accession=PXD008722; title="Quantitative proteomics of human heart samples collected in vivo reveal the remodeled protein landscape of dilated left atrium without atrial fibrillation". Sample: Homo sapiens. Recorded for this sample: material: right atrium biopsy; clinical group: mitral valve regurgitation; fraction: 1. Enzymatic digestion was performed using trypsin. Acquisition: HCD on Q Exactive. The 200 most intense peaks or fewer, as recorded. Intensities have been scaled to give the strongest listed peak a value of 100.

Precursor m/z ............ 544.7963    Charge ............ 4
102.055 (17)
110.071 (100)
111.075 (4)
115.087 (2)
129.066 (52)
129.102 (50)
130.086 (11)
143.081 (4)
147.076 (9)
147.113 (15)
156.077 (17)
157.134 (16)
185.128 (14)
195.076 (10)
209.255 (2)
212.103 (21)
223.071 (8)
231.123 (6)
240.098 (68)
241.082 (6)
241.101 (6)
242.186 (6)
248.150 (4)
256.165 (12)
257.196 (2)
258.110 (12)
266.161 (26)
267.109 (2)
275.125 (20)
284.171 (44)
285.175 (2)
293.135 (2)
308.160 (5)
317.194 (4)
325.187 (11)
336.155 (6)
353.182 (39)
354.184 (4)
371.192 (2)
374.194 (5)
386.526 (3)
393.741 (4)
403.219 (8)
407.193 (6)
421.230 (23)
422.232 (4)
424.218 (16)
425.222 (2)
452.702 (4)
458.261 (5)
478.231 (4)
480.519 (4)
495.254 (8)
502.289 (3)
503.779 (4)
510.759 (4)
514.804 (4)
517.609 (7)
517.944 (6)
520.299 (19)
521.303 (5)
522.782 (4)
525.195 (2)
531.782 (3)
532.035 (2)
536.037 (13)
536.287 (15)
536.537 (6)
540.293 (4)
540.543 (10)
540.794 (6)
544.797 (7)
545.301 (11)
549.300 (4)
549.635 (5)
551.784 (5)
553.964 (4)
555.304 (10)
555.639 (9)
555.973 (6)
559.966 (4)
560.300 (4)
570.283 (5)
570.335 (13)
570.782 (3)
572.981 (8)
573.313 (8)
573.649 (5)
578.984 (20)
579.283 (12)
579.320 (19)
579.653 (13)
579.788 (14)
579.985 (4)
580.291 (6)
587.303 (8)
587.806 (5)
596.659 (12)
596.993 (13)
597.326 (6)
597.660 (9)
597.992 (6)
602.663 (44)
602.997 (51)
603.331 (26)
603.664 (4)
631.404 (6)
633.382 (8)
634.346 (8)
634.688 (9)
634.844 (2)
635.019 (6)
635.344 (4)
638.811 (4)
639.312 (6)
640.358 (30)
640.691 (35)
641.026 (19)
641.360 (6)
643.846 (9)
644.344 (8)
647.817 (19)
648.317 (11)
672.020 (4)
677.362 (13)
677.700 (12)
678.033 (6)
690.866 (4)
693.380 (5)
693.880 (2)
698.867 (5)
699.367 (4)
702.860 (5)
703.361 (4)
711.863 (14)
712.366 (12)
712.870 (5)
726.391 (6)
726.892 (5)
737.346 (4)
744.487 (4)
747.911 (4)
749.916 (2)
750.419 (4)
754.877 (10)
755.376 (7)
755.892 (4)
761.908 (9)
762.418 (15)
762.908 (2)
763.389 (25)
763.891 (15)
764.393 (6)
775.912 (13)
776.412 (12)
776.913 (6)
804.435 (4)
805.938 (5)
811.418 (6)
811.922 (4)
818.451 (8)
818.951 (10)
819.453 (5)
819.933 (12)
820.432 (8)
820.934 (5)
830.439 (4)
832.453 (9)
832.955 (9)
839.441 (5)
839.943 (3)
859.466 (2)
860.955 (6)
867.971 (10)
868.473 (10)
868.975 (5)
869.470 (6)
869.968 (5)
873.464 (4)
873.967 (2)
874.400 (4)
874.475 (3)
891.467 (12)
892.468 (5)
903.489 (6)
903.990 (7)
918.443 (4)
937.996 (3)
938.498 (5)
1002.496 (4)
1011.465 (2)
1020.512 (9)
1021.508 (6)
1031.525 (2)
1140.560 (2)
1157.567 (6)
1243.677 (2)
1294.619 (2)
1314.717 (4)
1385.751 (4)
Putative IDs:
  EQLAALKKHHEEEIVHHK	99%
Explained intensity: 70%
Bond coverage: 16 of 17
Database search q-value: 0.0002
From protein: ATPase inhibitor, mitochondrial (ATP5IF1, Q9UII2)
Position in protein: 65-82
Neutral mass: 2175.156 Da
Stretches of unproven order: E1-Q2
Ions assigned:
ion	m/z
Imm-H	110.071
b2-H2O+	240.098
y15+++ isotope	602.997
y1-H2O+	129.102
y15+++	602.663
y2+	284.171
b3-H2O+	353.182
y16+++ isotope	640.691
y16+++	640.358
y15+++ 2nd isotope	603.331
y2-H2O+	266.161
b13-H2O++	763.389
y3+	421.230
int. HH	275.125
y14+++	578.984
y14+++ isotope	579.320
y10++	647.817
y16+++ 2nd isotope	641.026
y4+	520.299
a1+	102.055
int. LA-CO	157.134
b4-H2O+	424.218
y6+	762.418
y1+	147.113
b13-H2O++ isotope	763.891
int. LA	185.128
y11++	711.863
y9++ isotope	579.788
b17+++	677.362
y14+++ 2nd isotope	579.653
y12++	775.912
y12++ isotope	776.412
y9++	579.283
b2+	258.110
b17+++ isotope	677.700
b14-H2O++	819.933
int. LAA	256.165
y11++ isotope	712.366
y7+	891.467
y1-NH3+	130.086
y10++ isotope	648.317
y14++	867.971
y13+++	555.304
precursor-NH3++++	540.543
y14++ isotope	868.473
y13++ isotope	832.955
y8+	1020.512
y13+++ isotope	555.639
y13++	832.453
b14-H2O++ isotope	820.432
y5+	633.382
y3-H2O+	403.219
b5-H2O+	495.254
b11-H2O++	634.346
y15++ isotope	903.990
y12+++	517.609
precursor++++	544.797
precursor-NH3++++ isotope	540.794
b2-NH3+	241.082
int. LK	242.186
y16+++ 3rd isotope	641.360
y15++	903.489
b17+++ 2nd isotope	678.033
y8+ isotope	1021.508
b13-H2O++ 2nd isotope	764.393
y14++ 3rd isotope	869.470
y12++ 2nd isotope	776.913
y9++ 2nd isotope	580.291
y13+++ 2nd isotope	555.973
b2-H2O+ isotope	241.101
y10-H2O++ isotope	639.312
y12+++ isotope	517.944
y9+	1157.567
b14-H2O++ 2nd isotope	820.934
y14++ 2nd isotope	868.975
b12-H2O++	698.867
y7+ isotope	892.468
y4+ isotope	521.303
y11-H2O++	702.860
b16-H2O++ isotope	938.498
y11++ 2nd isotope	712.870
int. VHH	374.194
y9-H2O++	570.283
y3+ isotope	422.232
y14+++ 3rd isotope	579.985
Imm-H isotope	111.075
y16++++	480.519
precursor-H2O++++	540.293
y7-H2O+	873.464
b3-H2O+ isotope	354.184
y10-H2O++	638.811
b12-H2O++ isotope	699.367
y15+++ 3rd isotope	603.664
int. AA	143.081
y5++	317.194
y8-H2O+	1002.496
y11-H2O++ isotope	703.361
y8++	510.759
y4-H2O+	502.289
y7-H2O+ isotope	874.475
y9-H2O++ isotope	570.782
b16-H2O++	937.996
y9+++	386.526
int. HE	267.109
int. KK	257.196
y14-NH3++	859.466
int. HEEE	525.195
b11-H2O++ isotope	634.844
y2+ isotope	285.175
int. AA-CO	115.087
b4-H2O+ isotope	425.222
b3+	371.192
y10+	1294.619